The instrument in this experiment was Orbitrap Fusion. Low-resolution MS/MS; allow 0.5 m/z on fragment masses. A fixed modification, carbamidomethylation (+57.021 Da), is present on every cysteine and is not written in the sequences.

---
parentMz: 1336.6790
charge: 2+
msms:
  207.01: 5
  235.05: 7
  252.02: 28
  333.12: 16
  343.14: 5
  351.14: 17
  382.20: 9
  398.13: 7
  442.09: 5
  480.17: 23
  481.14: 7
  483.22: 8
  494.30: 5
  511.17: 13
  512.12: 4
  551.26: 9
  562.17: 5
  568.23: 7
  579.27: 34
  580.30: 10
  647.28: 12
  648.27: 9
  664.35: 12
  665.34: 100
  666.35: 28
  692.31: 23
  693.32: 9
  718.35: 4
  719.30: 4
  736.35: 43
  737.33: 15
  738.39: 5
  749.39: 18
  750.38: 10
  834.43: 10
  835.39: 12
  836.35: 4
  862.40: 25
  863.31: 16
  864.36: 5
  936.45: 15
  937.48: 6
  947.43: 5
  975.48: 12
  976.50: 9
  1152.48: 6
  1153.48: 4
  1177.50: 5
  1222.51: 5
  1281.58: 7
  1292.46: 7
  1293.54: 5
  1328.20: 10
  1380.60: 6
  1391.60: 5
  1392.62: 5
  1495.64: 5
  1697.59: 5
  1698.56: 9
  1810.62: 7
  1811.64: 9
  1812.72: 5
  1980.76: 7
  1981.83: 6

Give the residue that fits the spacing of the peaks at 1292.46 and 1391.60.
Measured gap 99.14 versus residue mass 99.07: a match to valine (V).

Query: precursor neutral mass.
That works out to 2671.343 Da: (m/z − 1.00728) × 2.

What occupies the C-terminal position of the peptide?
That is lysine (K).

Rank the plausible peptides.
HNVEVLGILSDDVETDTVAPGENLK(+8)
Confidence in the match: firm

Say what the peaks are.
y6 at 665.34, y7 at 736.35, b5 at 579.27, y6+i at 666.35, b2 at 252.02, b8 at 862.40, b4 at 480.17, b6 at 692.31, b7 at 749.39, b3 at 351.14, b8+i at 863.31, b3-H2O at 333.12, y7+i at 737.33, y9 at 936.45, y4 at 511.17, y6-H2O at 647.28, b9 at 975.48, a6 at 664.35, y8 at 835.39, a8 at 834.43, b5+i at 580.30, b7+i at 750.38, y3 at 382.20, b9+i at 976.50, b6+i at 693.32, a5 or y5-NH3 at 551.26, y12 at 1281.58, b4+i at 481.14, y5 at 568.23, b12 at 1292.46, b2-NH3 at 235.05, y9+i at 937.48, y11 at 1152.48, y13 at 1380.60, y14 at 1495.64, b11 at 1177.50, b13 at 1391.60, b12+i at 1293.54, y16 at 1697.59, b5-NH3 at 562.17, a9 at 947.43, b13+i at 1392.62, y4-NH3 at 494.30, y11+i at 1153.48, y7-H2O at 718.35, y8+i at 836.35, y4+i at 512.12